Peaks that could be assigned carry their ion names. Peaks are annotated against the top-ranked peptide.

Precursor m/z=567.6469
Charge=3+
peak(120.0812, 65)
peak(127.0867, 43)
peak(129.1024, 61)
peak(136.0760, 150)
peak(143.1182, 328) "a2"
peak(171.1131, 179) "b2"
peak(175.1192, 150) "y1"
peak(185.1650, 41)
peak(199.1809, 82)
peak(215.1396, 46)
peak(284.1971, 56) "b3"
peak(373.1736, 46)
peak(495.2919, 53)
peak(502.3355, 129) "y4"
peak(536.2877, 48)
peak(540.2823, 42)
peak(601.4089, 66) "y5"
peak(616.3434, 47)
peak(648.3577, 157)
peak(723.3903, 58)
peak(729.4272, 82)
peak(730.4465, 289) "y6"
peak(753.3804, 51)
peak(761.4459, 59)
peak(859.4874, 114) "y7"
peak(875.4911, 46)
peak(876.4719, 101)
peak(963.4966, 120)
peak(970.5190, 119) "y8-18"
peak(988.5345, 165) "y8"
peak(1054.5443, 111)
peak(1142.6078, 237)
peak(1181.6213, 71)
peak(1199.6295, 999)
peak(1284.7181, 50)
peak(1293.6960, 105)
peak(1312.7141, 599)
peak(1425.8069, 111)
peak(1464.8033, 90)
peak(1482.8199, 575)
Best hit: IGIIGAM[Carbamidomethyl]EEEVTLLR (about even)

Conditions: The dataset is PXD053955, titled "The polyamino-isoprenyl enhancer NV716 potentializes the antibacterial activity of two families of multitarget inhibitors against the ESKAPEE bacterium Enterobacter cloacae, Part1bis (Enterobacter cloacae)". Taxonomy: Enterobacter cloacae. Recorded for this sample: strain: ATCC 23355; material: cell lysate; extract: streptavidin enrichment of click-labelled proteins. Proteins were cut into peptides with trypsin. These spectra were measured on Q Exactive Plus. Peaks come from MaxQuant's processed lists, in which most multiply charged fragments are given as 1+.